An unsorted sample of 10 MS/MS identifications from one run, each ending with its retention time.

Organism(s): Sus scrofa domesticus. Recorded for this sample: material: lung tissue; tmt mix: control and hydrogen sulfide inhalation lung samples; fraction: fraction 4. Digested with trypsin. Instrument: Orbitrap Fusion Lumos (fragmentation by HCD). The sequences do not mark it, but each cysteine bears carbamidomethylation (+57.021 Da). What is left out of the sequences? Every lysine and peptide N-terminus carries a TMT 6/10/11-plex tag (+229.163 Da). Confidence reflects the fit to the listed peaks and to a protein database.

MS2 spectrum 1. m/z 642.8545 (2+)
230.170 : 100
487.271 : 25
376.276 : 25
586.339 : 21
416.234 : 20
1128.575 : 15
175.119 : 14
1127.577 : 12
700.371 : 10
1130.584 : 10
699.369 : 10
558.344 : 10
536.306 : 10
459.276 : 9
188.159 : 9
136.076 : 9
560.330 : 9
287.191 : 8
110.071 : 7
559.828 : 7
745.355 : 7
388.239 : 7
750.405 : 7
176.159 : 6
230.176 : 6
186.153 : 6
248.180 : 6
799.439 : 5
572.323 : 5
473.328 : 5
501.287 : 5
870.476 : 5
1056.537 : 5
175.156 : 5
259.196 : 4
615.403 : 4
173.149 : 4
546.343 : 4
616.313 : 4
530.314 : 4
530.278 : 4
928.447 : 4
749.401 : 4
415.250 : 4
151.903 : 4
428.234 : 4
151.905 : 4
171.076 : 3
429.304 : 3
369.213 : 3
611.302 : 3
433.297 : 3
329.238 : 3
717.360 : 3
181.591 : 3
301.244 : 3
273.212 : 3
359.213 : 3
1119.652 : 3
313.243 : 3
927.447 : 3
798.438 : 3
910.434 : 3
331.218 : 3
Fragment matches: y1 (376.28); y2 (536.31); y3 (699.37); y4 (798.44); b1 (287.19); b2 (416.23); b3 (487.27); b4 (586.34); b5 (749.40); a1 (259.20); a2 (388.24); a3 (459.28); a4 (558.34); Y immonium (136.08); whole tag (230.17)
Proposed peptide: GEAVYCK (confidence 0.99)
RT (min): 66.5

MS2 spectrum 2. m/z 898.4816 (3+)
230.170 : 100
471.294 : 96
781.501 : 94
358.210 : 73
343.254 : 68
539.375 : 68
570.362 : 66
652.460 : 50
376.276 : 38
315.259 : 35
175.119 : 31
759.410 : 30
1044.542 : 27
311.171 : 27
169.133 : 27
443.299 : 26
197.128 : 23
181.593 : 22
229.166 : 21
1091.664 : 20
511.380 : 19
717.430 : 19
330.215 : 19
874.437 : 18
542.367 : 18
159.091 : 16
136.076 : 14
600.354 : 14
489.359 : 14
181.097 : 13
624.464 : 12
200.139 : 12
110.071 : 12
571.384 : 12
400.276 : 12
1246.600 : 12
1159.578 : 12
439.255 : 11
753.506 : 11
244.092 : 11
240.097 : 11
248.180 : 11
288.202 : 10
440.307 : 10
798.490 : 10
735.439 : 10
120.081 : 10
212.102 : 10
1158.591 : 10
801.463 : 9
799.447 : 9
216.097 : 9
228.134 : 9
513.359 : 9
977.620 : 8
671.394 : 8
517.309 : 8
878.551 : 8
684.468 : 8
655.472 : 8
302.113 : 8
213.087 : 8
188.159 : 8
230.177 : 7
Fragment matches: y1 (175.12); y2 (288.20); y4 (517.31); y6 (759.41); y7 (874.44); y9 (1044.54); y10 (1159.58); y11 (1246.60); b1 (343.25); b2 (440.31); b3 (539.38); b4 (652.46); b5 (781.50); b6 (878.55); b7 (977.62); b8 (1091.66); a1 (315.26); a3 (511.38); a4 (624.46); a5 (753.51); internal PVN (311.17); internal PVIE (439.26); whole tag (230.17)
Proposed peptide: LPVIEPVNINESDGIDQNTQIR (confidence 0.99)
RT (min): 143.7

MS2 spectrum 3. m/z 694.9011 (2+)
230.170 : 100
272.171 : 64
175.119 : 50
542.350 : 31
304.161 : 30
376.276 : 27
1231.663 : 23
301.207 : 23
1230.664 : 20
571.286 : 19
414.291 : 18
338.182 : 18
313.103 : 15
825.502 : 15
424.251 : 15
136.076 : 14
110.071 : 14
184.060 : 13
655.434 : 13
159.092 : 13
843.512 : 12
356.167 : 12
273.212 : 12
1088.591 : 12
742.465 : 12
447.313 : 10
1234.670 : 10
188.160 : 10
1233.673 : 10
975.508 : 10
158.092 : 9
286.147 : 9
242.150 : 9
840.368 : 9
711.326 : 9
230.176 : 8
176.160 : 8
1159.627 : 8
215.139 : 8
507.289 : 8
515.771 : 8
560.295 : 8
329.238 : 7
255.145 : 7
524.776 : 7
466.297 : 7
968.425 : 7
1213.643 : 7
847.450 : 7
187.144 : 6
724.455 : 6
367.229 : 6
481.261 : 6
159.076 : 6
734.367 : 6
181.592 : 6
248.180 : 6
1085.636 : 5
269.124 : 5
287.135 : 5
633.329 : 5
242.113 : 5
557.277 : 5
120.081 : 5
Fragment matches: y1 (175.12); y2 (304.16); y6 (734.37); y7 (847.45); y8 (975.51); y9 (1088.59); b1 (301.21); b2 (414.29); b3 (542.35); b4 (655.43); b5 (742.47); b6 (843.51); b8 (1085.64); y1-NH3 (158.09); y2-H2O (286.15); y2-NH3 (287.14); b5-H2O (724.46); b6-H2O (825.50); a1 (273.21); whole tag (230.17)
Proposed peptide: ALQLSTLEER (confidence 0.99)
RT (min): 110.4

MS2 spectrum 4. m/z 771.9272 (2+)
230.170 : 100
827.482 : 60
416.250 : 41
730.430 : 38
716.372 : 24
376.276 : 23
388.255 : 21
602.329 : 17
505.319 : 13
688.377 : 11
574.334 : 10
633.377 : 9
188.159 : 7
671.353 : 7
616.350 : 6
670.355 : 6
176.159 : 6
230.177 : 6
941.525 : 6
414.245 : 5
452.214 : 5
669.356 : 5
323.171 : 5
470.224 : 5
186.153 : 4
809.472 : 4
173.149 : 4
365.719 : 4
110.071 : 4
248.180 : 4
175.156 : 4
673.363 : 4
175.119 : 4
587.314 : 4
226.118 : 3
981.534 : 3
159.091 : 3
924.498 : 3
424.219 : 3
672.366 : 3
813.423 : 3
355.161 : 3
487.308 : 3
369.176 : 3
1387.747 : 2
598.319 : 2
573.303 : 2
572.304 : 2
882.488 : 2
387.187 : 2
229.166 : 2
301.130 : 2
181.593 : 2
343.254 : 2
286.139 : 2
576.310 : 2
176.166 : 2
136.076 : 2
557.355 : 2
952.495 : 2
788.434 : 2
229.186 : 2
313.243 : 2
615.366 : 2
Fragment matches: y1 (376.28); y2 (505.32); y3 (633.38); y4 (730.43); y4++ (365.72); y5 (827.48); y5++ (414.25); y6 (941.53); b1 (416.25); b2 (602.33); b3 (716.37); b4 (813.42); y2-H2O (487.31); y3-H2O (615.37); y3-NH3 (616.35); y5-H2O (809.47); y6-NH3 (924.50); a1 (388.26); a2 (574.33); a3 (688.38); internal PQ (226.12); internal WN (301.13); internal PPQ (323.17); internal PQE (355.16); internal PPQE (452.21); W immonium (159.09); whole tag (230.17)
Proposed peptide: WWNPPQEK (confidence 0.99)
RT (min): 121.9

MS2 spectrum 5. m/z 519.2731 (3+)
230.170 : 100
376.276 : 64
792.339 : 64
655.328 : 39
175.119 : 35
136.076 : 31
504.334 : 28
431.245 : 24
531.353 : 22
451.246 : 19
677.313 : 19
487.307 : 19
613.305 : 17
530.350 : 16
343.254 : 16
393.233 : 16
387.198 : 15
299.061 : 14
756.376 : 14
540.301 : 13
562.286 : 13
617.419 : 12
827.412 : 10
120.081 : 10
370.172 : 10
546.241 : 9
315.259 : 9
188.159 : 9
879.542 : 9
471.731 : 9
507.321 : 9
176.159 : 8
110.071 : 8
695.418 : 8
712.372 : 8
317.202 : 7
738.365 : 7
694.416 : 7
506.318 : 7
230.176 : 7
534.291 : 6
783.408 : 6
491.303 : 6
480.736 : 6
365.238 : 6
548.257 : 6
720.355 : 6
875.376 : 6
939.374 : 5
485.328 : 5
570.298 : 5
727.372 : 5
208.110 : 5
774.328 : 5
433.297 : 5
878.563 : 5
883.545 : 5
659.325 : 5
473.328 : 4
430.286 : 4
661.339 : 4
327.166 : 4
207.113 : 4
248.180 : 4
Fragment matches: y1 (175.12); y3 (387.20); y8++ (451.25); b1 (393.23); b2 (540.30); b3 (655.33); b4 (756.38); b5 (827.41); y3-NH3 (370.17); y5-NH3 (613.31); y6-NH3 (712.37); y7-NH3 (783.41); b4-H2O (738.37); a1 (365.24); F immonium (120.08); Y immonium (136.08); whole tag (230.17)
Proposed peptide: YFDTAVSRPDR (confidence 0.99)
RT (min): 77.8

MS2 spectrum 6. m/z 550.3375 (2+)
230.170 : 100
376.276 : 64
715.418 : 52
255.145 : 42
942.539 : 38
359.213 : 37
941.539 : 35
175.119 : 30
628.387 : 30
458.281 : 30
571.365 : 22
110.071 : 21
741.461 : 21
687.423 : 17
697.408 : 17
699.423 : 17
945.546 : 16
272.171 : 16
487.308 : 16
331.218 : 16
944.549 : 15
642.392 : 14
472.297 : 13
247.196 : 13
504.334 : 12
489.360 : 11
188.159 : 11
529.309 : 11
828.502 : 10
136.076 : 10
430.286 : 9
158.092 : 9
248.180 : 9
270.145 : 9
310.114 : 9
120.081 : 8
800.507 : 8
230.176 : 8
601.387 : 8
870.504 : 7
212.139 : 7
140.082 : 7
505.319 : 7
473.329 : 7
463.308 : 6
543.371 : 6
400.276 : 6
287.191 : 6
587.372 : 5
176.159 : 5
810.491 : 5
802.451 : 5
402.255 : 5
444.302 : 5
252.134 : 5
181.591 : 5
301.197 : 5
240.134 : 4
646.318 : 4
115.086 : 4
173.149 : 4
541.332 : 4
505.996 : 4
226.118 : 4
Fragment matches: y1 (175.12); y2 (272.17); y5 (529.31); y6 (642.39); y7 (741.46); b1 (359.21); b2 (458.28); b3 (571.37); b4 (628.39); b5 (715.42); b6 (828.50); y1-NH3 (158.09); y2-NH3 (255.15); b5-H2O (697.41); b6-H2O (810.49); a1 (331.22); a2 (430.29); a3 (543.37); a5 (687.42); a6 (800.51); parent-H2O++ (541.33); whole tag (230.17)
Proposed peptide: EVIGSLPR (confidence 0.99)
RT (min): 87.0

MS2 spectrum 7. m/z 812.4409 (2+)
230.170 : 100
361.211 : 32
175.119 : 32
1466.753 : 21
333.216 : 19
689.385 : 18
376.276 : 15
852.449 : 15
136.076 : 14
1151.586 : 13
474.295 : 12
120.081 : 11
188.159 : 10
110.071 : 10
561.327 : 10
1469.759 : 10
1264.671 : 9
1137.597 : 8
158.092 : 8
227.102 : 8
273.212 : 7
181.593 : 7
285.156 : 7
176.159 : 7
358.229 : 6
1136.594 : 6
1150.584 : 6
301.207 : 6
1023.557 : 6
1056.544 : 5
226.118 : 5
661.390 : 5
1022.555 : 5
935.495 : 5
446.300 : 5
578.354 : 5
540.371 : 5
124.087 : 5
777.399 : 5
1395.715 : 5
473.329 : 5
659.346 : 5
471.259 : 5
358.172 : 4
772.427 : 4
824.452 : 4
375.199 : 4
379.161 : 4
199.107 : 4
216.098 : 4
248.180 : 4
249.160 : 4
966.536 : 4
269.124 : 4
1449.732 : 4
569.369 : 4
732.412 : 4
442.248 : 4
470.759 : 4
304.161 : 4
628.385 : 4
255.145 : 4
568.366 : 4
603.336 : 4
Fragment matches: y1 (175.12); y2 (304.16); y3 (375.20); y6 (659.35); y7 (772.43); y8 (935.50); y10 (1150.58); b1 (361.21); b2 (474.30); b3 (561.33); b4 (689.39); b5 (852.45); b7 (1022.56); b8 (1136.59); y1-NH3 (158.09); y3-NH3 (358.17); y4-NH3 (471.26); a1 (333.22); a2 (446.30); a4 (661.39); a5 (824.45); internal LGN (285.16); internal SQY (379.16); Y immonium (136.08); whole tag (230.17); b7 M+1 (1023.56)
Proposed peptide: MLSQYLGNIAER (confidence 0.99)
RT (min): 138.0

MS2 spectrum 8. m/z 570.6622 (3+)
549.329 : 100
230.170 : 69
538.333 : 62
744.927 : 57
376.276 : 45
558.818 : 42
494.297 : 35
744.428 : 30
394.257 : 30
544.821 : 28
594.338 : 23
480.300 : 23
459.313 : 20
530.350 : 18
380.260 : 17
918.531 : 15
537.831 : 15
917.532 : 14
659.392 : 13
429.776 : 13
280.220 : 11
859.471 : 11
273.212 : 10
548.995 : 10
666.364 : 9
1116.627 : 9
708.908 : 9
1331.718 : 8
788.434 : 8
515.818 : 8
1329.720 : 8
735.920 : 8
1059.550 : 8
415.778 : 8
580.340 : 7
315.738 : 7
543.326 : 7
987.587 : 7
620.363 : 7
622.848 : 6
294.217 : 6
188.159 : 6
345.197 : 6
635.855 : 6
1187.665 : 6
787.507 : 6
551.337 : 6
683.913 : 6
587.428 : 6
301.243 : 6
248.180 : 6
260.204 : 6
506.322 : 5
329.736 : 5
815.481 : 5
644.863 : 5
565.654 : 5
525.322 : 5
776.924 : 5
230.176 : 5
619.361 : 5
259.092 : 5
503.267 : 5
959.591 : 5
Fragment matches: y1 (376.28); b1 (587.43); b1++ (294.22); b2++ (329.74); b3 (787.51); b3++ (394.26); b4++ (429.78); b5 (987.59); b5++ (494.30); b6 (1116.63); b6++ (558.82); b7 (1187.67); y2-CH4SO (459.31); y3-CH4SO (530.35); y4-CH4SO (659.39); y5-CH4SO (788.43); y6-CH4SO (859.47); y8-CH4SO (1059.55); a5 (959.59); parent-CH4SO+++ (549.33); whole tag (230.17)
Proposed peptide: KAEAEEAM(ox)K (confidence 0.99)
RT (min): 53.5

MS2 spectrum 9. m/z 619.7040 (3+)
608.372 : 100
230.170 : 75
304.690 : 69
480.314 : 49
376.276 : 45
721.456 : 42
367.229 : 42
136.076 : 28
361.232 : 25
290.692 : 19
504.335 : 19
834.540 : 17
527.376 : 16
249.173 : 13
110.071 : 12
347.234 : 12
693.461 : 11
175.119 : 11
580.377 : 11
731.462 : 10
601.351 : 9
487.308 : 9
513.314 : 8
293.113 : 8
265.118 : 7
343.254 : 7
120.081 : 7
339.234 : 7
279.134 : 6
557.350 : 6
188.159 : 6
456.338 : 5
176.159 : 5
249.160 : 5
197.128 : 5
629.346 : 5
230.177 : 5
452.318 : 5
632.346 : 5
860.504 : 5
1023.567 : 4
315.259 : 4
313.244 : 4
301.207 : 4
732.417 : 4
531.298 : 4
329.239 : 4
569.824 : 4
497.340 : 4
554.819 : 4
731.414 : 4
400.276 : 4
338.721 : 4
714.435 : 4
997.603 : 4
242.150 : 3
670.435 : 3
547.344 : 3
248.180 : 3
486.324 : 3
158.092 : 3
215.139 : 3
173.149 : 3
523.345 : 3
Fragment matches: y1 (376.28); y2 (504.34); y4 (731.46); y5 (860.50); y6 (1023.57); b1 (367.23); b2 (480.31); b3 (608.37); b3++ (304.69); b4 (721.46); b4++ (361.23); b5 (834.54); b6 (997.60); y2-H2O (486.32); y2-NH3 (487.31); y3-NH3 (601.35); y4-NH3 (714.44); b7-H2O++ (554.82); b10-H2O++ (732.42); a1 (339.23); a2 (452.32); a3 (580.38); a4 (693.46); internal LQ (242.15); internal YE-CO (265.12); internal YE (293.11); H immonium (110.07); Y immonium (136.08); whole tag (230.17)
Proposed peptide: HLQIIYEINQK (confidence 0.99)
RT (min): 115.3

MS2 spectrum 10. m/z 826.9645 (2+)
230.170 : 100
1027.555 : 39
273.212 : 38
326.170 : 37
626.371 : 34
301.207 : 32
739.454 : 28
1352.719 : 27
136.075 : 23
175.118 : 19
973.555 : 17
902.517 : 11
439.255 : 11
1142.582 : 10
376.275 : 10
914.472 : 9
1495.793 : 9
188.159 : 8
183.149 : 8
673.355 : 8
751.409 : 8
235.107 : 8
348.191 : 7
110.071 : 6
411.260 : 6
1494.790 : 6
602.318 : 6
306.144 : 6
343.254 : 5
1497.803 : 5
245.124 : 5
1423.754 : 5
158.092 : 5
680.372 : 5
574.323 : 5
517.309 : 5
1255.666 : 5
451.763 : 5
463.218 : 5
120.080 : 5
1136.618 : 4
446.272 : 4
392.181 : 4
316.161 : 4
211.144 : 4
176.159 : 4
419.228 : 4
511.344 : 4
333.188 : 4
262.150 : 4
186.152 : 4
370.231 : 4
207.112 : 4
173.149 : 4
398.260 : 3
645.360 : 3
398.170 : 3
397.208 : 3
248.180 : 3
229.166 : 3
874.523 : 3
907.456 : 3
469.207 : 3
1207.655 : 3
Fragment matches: y1 (175.12); y2 (262.15); y3 (333.19); y4 (446.27); y5 (517.31); y6 (680.37); y7 (751.41); y8 (914.47); y9 (1027.56); y10 (1142.58); y11 (1255.67); y12 (1352.72); b1 (301.21); b2 (398.26); b3 (511.34); b4 (626.37); b5 (739.45); b6 (902.52); b7 (973.56); b8 (1136.62); b9 (1207.66); y1-NH3 (158.09); y2-NH3 (245.12); y3-NH3 (316.16); a1 (273.21); a6 (874.52); internal PL-CO (183.15); internal YA-CO (207.11); internal PL (211.14); internal YA (235.11); internal AYA (306.14); internal PLD (326.17); internal LYA (348.19); internal DLY (392.18); internal YAY (398.17); internal AYAL (419.23); internal PLDL (439.26); internal DLYA (463.22); internal YAYA (469.21); internal PLDLY (602.32); internal PLDLYA (673.36); Y immonium (136.08); whole tag (230.17)
Proposed peptide: APLDLYAYALASR (confidence 0.99)
RT (min): 153.2